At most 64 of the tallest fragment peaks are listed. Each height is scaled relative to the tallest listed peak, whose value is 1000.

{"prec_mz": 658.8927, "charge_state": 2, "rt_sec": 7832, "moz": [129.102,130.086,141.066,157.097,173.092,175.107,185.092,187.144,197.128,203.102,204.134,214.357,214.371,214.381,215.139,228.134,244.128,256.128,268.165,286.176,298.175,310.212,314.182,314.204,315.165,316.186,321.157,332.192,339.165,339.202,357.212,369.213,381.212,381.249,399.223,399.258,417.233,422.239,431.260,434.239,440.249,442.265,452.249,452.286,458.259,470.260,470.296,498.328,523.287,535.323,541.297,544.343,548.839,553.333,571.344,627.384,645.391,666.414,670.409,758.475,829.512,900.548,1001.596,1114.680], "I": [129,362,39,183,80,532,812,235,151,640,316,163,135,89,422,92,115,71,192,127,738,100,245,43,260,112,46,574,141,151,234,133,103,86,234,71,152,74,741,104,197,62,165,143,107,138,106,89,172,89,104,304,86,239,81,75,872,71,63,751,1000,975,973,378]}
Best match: TTLTAALTIVQGK
Match probability: 0.99
Elemental formula: C58H105N15O19; Precursor mass error: -0.2 ppm; Intensity explained: 81%; Observed mass: 1315.771 Da; Order taken from the database: G12-K13
Interpreted peaks:
829.512 y8
900.548 y9
1001.596 y10
645.391 y6
185.092 b2-H2O
758.475 y7
431.260 y4
298.175 b3-H2O
203.102 b2
332.192 y3
175.107 a2
215.139 internal TL
1114.680 y11
130.086 y1-NH3
204.134 y2
544.343 y5
315.165 y3-NH3
314.182 y3-H2O
187.144 internal TL-CO
399.223 b4-H2O
357.212 internal LTAA
268.165 internal LTA-H2O
417.233 b4
197.128 internal TL-H2O
470.260 b5-H2O
129.102 y1-H2O
286.176 internal LTA
244.128 internal TAA
316.186 b3
541.297 b6-H2O
228.134 internal VQ
548.839 y11-H2O++
173.092 internal TA
627.384 y6-H2O
399.258 internal ALTI
442.265 y9-NH3++
314.204 internal TIV

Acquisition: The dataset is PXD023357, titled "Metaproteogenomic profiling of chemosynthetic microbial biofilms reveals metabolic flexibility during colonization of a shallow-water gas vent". Proteolysis was carried out with trypsin.